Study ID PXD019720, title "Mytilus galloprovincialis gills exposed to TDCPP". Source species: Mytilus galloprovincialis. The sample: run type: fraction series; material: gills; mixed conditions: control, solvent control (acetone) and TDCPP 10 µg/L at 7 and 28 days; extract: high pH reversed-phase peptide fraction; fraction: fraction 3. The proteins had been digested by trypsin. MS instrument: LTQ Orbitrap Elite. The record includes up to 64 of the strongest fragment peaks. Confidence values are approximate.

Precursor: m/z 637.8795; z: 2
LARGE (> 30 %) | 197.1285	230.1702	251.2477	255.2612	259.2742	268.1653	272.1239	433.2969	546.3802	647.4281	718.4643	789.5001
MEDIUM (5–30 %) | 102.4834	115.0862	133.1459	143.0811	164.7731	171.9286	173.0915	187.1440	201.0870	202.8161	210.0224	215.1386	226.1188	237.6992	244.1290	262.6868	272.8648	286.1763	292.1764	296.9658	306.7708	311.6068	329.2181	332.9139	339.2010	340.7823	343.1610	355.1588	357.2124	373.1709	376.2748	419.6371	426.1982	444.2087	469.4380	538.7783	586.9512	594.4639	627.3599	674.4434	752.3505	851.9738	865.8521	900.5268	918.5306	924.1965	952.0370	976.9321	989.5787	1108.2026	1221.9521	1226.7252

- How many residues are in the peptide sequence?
  11 residues long.

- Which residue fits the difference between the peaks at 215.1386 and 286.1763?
  Delta = 71.0377; match: alanine (A) (residue mass 71.0371).

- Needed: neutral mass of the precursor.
  1273.744 Da, from (m/z − 1.00728) × 2.

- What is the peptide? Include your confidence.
  ITAAEAATIGK(tmt) - 99%

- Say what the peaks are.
  AA-CO internal = 115.0862, AA internal = 143.0811, TA internal = 173.0915, a2 = 187.1440, b2-H2O = 197.1285, AE internal = 201.0870, b2 = 215.1386, TAA-H2O internal = 226.1188, cleaved tag = 230.1702, TAA internal = 244.1290, b3-H2O = 268.1653, AAE internal = 272.1239, b3 = 286.1763, a4 = 329.2181, b4-H2O = 339.2010, AAEA internal = 343.1610, b4 = 357.2124, TAAE internal = 373.1709, y1 = 376.2748, y2 = 433.2969, y3 = 546.3802, y4 = 647.4281, y5 = 718.4643, y6 = 789.5001, y7-H2O = 900.5268, y8 = 989.5787